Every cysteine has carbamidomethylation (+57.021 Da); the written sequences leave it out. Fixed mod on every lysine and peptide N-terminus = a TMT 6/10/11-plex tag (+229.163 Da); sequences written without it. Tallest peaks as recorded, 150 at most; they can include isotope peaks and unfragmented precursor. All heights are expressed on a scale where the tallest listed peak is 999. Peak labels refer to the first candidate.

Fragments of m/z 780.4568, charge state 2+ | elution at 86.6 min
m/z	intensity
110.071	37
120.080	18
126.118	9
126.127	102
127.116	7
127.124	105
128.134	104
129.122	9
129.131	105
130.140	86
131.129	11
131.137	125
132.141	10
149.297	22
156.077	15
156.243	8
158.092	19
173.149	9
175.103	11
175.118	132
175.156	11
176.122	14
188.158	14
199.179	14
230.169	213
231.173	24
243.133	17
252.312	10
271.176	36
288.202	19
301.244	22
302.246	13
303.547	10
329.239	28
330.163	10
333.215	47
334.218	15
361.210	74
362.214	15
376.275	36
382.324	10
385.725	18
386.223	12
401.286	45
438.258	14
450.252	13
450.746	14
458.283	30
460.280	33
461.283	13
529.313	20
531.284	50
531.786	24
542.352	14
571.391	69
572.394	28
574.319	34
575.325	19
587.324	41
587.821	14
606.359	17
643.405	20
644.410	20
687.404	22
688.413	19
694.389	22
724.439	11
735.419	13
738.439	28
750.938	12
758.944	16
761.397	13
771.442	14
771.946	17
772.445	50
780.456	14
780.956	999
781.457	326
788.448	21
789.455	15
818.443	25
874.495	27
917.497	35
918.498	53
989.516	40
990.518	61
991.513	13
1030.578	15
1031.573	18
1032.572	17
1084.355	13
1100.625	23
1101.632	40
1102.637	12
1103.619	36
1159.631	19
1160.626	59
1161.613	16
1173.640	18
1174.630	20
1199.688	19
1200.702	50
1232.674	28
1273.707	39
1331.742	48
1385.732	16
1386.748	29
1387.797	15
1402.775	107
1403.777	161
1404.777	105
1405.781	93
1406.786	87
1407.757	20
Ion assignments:
- 126.118: tag reporter
- 126.127: tag reporter
- 127.124: tag reporter
- 128.134: tag reporter
- 129.131: tag reporter
- 130.140: tag reporter
- 131.137: tag reporter
- 132.141: tag reporter 13C
- 158.092: y1-NH3
- 175.118: y1
- 176.122: y1 13C
- 230.169: whole tag
- 231.173: whole tag 13C
- 271.176: y2-NH3
- 288.202: y2
- 333.215: a1
- 334.218: a1 13C
- 361.210: b1
- 362.214: b1 13C
- 401.286: y3
- 460.280: b2
- 461.283: b2 13C
- 574.319: b3
- 575.325: b3 13C
- 643.405: y5
- 687.404: b4
- 688.413: b4 13C
- 771.442: parent-H2O++
- 771.946: parent-NH3++
- 772.445: y6
- 780.456: parent++
- 788.448: b5
- 789.455: b5 13C
- 917.497: b6
- 1030.578: b7
- 1031.573: b7 13C
- 1032.572: b7 13C2
- 1100.625: y9
- 1159.631: b8
- 1199.688: y10
Putative peptide: MVNLTELELIR (0.99)
Modifications: only the fixed ones | Mass error: +2.2 ppm | Backbone bonds with an ion: 10 of 10 | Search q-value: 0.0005 | Source protein: Volume-regulated anion channel subunit LRRC8A (Lrrc8a, Q80WG5) | Residues: 590-600

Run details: Species listed for the study: Homo sapiens and Mus musculus. Sample details: method: TMT isobaric labelling, high pH reversed-phase fractionation, nanoLC-MS/MS DDA; fraction: fraction 3. The peptides result from digestion with trypsin. Tandem mass spectra were obtained by HCD.